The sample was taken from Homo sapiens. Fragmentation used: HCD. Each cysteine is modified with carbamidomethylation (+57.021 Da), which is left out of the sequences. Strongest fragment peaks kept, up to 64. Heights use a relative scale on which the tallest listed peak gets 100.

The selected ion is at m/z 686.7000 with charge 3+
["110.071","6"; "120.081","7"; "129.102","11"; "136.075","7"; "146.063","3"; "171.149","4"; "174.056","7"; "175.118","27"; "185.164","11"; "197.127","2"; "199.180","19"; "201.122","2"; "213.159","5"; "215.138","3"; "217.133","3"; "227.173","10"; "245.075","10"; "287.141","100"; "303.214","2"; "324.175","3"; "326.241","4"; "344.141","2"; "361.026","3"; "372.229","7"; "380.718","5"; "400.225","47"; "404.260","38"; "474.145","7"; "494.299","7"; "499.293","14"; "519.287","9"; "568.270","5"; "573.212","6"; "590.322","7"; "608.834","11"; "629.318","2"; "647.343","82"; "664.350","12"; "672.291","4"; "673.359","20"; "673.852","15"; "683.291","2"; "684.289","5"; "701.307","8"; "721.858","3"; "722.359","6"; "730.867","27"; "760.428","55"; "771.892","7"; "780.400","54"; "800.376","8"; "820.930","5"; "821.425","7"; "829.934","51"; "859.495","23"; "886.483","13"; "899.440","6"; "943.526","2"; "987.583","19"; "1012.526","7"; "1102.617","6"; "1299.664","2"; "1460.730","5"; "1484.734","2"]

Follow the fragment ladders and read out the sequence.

The neutral mass of the precursor (m/z 686.7000, 3+) is 2057.078 Da.

y series from the C-terminal end, starting value H2O + H+ (19.018):
y1 175.118: +156.100 = R
y2 303.214: +128.096 = K
y3 404.260: +101.046 = T
y4 519.287: +115.027 = D
y5 590.322: +71.035 = A
y6 647.343: +57.021 = G
y7 760.428: +113.085 = L/I
y8 859.495: +99.067 = V
y9 987.583: +128.088 = K
y10 1102.617: +115.034 = D
y 1460.730: +358.113 = an open gap
Delta mass, final y ion to intact peptide (MH+): 597.36 = an open gap

The b ions, taken from the N-terminus, build up from a proton (1.007):
b1 174.056: +173.049 = M with the terminal +42.01
b2 287.141: +113.085 = L/I
b3 400.225: +113.084 = L/I
b4 499.293: +99.068 = V

Joining the ladders at b 499.293 and y 1460.730: 99.07 = V

These singly charged ions give only part of the sequence: (ac)-MLLVV[gap 358.113]DKVLGADTKR. I and L are not distinguished.

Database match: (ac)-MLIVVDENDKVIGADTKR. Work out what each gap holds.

Gap 358.113 -> DEN (358.112)
Total: 2057.083 Da calculated, 2057.078 Da from the precursor.

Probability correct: 0.99
Peak labels: b2 (287.141) | y6 (647.343) | y7 (760.428) | y14^2 (780.400) | y15^2 (829.934) | b3 (400.225) | y3 (404.260) | y1 (175.118) | y13^2 (730.867) | y8 (859.495) | y12^2 (673.359) | LI-28 internal (199.180) | y9 (987.583) | b4 (499.293) | y16^2 (886.483) | y12-18^2 (664.350) | y11^2 (608.834) | IV-28 internal (185.164) | DE internal (245.075) | LI internal (227.173) | y4 (519.287) | a3 (372.229) | y9^2 (494.299) | DEND internal (474.145) | y15-17^2 (821.425) | y5 (590.322) | y14-17^2 (771.892) | b1 (174.056) | y10 (1102.617) | y13-17^2 (722.359) | y7^2 (380.718) | y13 (1460.730) | IV internal (213.159) | y15-18^2 (820.930) | LIV internal (326.241) | y13-18^2 (721.858) | y6^2 (324.175) | a1 (146.063) | y2 (303.214) | VDE internal (344.141)